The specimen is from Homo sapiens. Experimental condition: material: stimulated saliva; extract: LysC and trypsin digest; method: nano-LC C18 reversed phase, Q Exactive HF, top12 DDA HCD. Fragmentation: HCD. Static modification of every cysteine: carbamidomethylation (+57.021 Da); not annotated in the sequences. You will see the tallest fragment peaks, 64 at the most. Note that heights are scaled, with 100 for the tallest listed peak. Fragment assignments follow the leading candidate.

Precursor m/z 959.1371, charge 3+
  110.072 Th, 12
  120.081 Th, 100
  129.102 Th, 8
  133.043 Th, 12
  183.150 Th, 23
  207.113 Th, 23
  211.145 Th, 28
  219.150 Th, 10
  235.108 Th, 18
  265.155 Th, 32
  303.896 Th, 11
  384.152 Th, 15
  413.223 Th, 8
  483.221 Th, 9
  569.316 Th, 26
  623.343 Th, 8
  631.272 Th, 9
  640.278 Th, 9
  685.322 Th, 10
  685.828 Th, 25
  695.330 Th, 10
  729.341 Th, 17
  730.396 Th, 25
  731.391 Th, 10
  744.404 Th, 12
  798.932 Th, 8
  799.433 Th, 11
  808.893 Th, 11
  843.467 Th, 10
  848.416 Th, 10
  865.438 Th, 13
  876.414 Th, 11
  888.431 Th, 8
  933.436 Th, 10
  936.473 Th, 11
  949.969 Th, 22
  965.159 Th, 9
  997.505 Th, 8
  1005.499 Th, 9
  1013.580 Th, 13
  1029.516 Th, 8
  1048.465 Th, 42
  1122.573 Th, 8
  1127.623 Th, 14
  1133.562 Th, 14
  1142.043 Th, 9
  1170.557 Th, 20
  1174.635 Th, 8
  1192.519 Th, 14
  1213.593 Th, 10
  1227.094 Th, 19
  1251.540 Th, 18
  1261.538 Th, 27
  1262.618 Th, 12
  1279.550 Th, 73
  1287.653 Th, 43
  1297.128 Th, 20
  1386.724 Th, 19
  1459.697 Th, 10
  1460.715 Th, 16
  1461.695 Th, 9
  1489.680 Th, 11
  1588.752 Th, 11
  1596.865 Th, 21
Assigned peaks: 265.155 y2; 730.396 y7; 843.467 y8; 1013.580 y10; 1127.623 y11; 1287.653 y12; 1386.724 y13; 1596.865 y15; 798.932 y15^2+; 413.223 b4; 569.316 b6; 729.341 b7; 876.414 b8; 933.436 b9; 1048.465 b10; 1192.519 b12; 1279.550 b13; 640.278 b13^2+; 1489.680 b15; 1588.752 b16; 1142.043 b22^2+; 1170.557 b23^2+; 1227.094 b24^2+; 1262.618 b25^2+; 1261.538 b13-18; 631.272 b13-18^2+; 1297.128 b26-18^2+; 848.416 a8; 1461.695 a15; 183.150 internal-PL-28; 207.113 internal-SF-28; 211.145 internal-PL; 235.108 internal-SF; 110.072 imm(H); 120.081 imm(F); 133.043 imm(C(cam)); 799.433 y15^2+ isotope
Assignment: GRQAGVCFGDSGSPLVCNGLIHGIASFV
Estimated confidence: secure
Runners-up: nothing close
Mods: only the fixed ones; Molecular formula: C124H195N37O38S2; Calculated mass: 2874.3905 Da; Error: -0.4 ppm; Cleavages seen: 19 of 27; Protein: Neutrophil elastase (ELANE, P08246); Location: 192-219; Precursor neutral mass: 2874.389 Da